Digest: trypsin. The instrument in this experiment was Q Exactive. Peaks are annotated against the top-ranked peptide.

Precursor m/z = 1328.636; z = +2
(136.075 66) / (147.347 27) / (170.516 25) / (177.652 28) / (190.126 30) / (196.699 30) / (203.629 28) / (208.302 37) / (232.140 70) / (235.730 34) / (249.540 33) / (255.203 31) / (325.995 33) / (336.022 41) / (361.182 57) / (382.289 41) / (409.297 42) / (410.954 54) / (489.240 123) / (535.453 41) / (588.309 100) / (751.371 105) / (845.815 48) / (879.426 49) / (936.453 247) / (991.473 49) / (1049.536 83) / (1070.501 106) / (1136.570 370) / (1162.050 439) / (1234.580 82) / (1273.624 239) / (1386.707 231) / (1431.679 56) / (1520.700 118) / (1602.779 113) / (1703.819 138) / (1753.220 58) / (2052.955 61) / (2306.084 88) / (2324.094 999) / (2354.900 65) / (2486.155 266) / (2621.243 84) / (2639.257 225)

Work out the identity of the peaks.
| m/z | ion |
|---|---|
| 232.140 | y2 +GR |
| 361.182 | y3 +E |
| 489.240 | y4 +Q |
| 588.309 | y5 +V |
| 751.371 | y6 +Y |
| 879.426 | y7 +Q |
| 936.453 | y8 +G |
| 1049.536 | y9 +L |
| 1136.570 | y10 +S |
| 1273.624 | y11 +H |
| 1386.707 | y12 +L |
| 1602.779 | y14 +TD |
| 1703.819 | y15 +T |
| 1162.050 | y21++ |
| 2486.155 | y22 +Y |
| 1520.700 | b14 |
| 1234.580 | y22-H2O++ |
| 136.075 | imm(Y) |

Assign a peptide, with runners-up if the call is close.
  GIYPSSANYTTDLHSLGQYVQEGR: 99%